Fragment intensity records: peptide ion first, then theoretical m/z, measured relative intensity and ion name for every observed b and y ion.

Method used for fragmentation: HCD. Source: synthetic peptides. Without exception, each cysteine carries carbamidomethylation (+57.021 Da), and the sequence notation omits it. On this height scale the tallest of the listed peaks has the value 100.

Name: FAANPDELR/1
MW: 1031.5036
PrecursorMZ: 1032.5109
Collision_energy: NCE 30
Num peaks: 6
175.119 67 y1
219.113 12 b2
288.203 62 y2
404.193 12 b4
417.246 100 y3
629.325 26 y5

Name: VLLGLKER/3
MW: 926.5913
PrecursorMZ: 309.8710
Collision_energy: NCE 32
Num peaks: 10
175.119 38 y1
213.160 2 b2
273.174 4 y4++
301.685 15 y5++
304.162 12 y2
358.227 12 y6++
432.257 32 y3
545.341 15 y4
602.362 100 y5
715.446 22 y6

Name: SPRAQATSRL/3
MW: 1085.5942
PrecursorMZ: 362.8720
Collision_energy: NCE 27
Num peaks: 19
171.100 3 b3++
185.092 2 b2
206.619 3 b4++
238.645 7 y4++
270.648 13 b5++
288.203 3 y2
306.167 3 b6++
341.193 7 b3
356.690 1 b7++
375.235 53 y3
412.230 11 b4
451.762 33 y8++
476.283 77 y4
500.288 100 y9++
540.289 29 b5
547.320 52 y5
611.326 10 b6
675.378 2 y6
746.416 3 y7

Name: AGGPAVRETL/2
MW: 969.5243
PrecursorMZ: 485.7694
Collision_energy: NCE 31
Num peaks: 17
129.066 14 b2
132.102 13 y1
186.087 8 b3
233.150 5 y2
283.140 5 b4
354.177 9 b5
393.229 100 y7++
421.740 10 y8++
450.251 4 y9++
518.293 36 y4
617.362 52 y5
688.399 74 y6
738.389 5 b8
785.452 30 y7
839.437 6 b9
842.473 21 y8
899.495 30 y9

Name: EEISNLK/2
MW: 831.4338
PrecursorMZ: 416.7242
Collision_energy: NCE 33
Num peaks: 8
147.113 15 y1
259.092 7 b2
260.197 25 y2
287.682 3 y5++
374.240 14 y3
461.272 100 y4
574.356 39 y5
703.398 4 y6

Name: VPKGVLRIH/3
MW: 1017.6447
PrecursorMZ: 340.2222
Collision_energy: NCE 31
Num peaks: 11
156.077 100 y1
197.128 3 b2
269.161 7 y2
347.722 13 y6++
411.769 26 y7++
425.262 6 y3
460.295 10 y8++
538.346 17 y4
637.414 6 y5
694.436 71 y6
822.531 17 y7

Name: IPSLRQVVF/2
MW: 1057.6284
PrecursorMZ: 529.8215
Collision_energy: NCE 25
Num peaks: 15
166.086 15 y1
211.144 7 b2
265.155 11 y2
298.176 1 b3
348.214 1 b6++
397.748 20 b7++
447.282 40 b8++
473.279 100 y8++
648.383 2 y5
695.420 1 b6
761.467 2 y6
794.488 16 b7
848.499 21 y7
893.557 12 b8
945.552 20 y8

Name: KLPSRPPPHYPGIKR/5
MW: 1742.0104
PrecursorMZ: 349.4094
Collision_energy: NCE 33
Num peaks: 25
175.119 46 y1
208.653 2 y3++
237.163 3 y4++
242.186 3 b2
285.690 72 y5++
291.690 4 b5++
303.214 32 y2
323.187 6 y8+++
340.216 12 b6++
355.538 1 y9+++
367.221 13 y6++
388.742 2 b7++
416.298 8 y3
435.751 9 y7++
468.933 5 y12+++
473.319 37 y4
484.277 4 y8++
501.284 8 y13+++
505.798 3 b9++
532.804 3 y9++
570.372 100 y5
581.330 2 y10++
702.897 1 y12++
733.436 13 y6
870.494 2 y7

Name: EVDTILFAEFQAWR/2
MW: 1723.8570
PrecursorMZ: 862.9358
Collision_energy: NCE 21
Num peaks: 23
175.119 15 y1
229.118 3 b2
344.145 4 b3
361.198 26 y2
432.235 24 y3
445.193 18 b4
558.277 40 b5
560.294 19 y4
671.361 37 b6
707.362 28 y5
818.429 21 b7
836.405 40 y6
889.467 15 b8
907.442 73 y7
1018.509 12 b9
1054.510 100 y8
1165.578 5 b10
1167.595 100 y9
1280.679 10 y10
1293.636 6 b11
1364.673 8 b12
1381.726 3 y11
1496.753 4 y12

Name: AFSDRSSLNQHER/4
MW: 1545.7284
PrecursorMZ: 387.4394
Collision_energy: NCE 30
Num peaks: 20
175.119 84 y1
219.113 13 b2
221.114 33 y3++
285.143 11 y4++
304.162 65 y2
342.165 9 y5++
376.195 16 y9+++
398.707 4 y6++
441.220 100 y3
442.223 31 y7++
443.548 87 y11+++
485.739 11 y8++
492.571 29 y12+++
563.789 13 y9++
569.279 52 y4
621.303 14 y10++
622.294 5 b11++
664.819 56 y11++
683.322 52 y5
796.406 4 y6

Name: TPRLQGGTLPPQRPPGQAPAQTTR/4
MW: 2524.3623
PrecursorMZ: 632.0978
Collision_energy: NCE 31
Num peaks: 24
175.119 1 y1
337.185 3 y6++
406.225 3 b8++
462.767 2 b9++
465.244 2 y9++
502.271 7 y14+++
505.273 1 y4
534.622 45 y15+++
562.296 1 y11++
576.310 1 y5
596.352 2 b5
640.347 1 y12++
673.363 6 y6
674.373 2 b20+++
704.376 3 y13++
710.394 4 b7
744.400 3 y7
752.903 49 y14++
801.429 100 y15++
811.442 20 b8
857.971 2 y16++
924.526 16 b9
929.480 1 y9
1123.585 2 y11

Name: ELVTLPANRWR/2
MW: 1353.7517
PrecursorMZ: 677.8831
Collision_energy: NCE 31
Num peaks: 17
175.119 51 y1
243.134 84 b2
342.202 24 b3
361.198 25 y2
400.220 34 y6++
443.250 21 b4
456.762 18 y7++
507.286 24 y8++
556.334 6 b5
556.820 35 y9++
613.362 71 y10++
799.432 100 y6
912.516 9 y7
994.568 9 b9
1013.564 34 y8
1112.632 7 y9
1180.647 16 b10

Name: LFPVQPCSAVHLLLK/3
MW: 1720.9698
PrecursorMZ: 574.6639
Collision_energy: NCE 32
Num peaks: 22
147.113 23 y1
260.197 18 y2
261.160 49 b2
312.216 8 y5++
361.750 4 y6++
373.281 14 y3
397.268 1 y7++
440.784 3 y8++
486.365 14 y4
520.800 8 y9++
569.326 100 y10++
623.424 28 y5
633.355 14 y11++
682.890 4 y12++
722.492 13 y6
731.416 39 y13++
793.529 7 y7
804.950 1 y14++
880.561 14 y8
1040.592 8 y9
1137.645 83 y10
1265.703 3 y11